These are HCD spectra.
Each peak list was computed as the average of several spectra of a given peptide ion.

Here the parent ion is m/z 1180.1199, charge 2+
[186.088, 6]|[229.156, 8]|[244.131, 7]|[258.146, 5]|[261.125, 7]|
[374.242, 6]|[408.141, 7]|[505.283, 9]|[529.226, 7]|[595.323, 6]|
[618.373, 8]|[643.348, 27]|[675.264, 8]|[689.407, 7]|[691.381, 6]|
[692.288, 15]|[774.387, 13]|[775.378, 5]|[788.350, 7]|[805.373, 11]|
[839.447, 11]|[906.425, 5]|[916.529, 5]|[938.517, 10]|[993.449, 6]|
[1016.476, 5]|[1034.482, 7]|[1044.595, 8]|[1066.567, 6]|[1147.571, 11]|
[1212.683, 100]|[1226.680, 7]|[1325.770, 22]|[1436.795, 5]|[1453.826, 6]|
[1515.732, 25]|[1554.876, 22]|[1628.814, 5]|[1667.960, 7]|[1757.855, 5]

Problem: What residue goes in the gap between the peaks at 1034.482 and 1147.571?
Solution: Between the peaks lies a gap of 113.089, matching leucine or isoleucine (L/I), for which the residue mass is 113.084.

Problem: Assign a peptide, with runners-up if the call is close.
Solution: ANVDEYITQLPAGANLALMVQK
Probability correct: 0.99
Alternative assignments: -

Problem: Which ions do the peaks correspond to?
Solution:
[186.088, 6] b_2|[229.156, 8] ?|[244.131, 7] ?|[258.146, 5] y_2-NH3|[261.125, 7] ?|
[374.242, 6] y_3|[408.141, 7] int(DEY)|[505.283, 9] y_4|[529.226, 7] b_5|[595.323, 6] ?|
[618.373, 8] y_5|[643.348, 27] ?|[675.264, 8] b_6-NH3|[689.407, 7] y_6|[691.381, 6] ?|
[692.288, 15] b_6|[774.387, 13] ?|[775.378, 5] ?|[788.350, 7] b_7-NH3|[805.373, 11] b_7|
[839.447, 11] ?|[906.425, 5] b_8|[916.529, 5] y_8|[938.517, 10] ?|[993.449, 6] ?|
[1016.476, 5] b_9-H2O|[1034.482, 7] b_9|[1044.595, 8] y_10|[1066.567, 6] ?|[1147.571, 11] b_10|
[1212.683, 100] y_12|[1226.680, 7] ?|[1325.770, 22] y_13|[1436.795, 5] y_14-NH3|[1453.826, 6] y_14|
[1515.732, 25] ?|[1554.876, 22] y_15|[1628.814, 5] ?|[1667.960, 7] y_16|[1757.855, 5] ?

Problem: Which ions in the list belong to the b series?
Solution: b2, b5, b6, b7, b8, b9 and b10.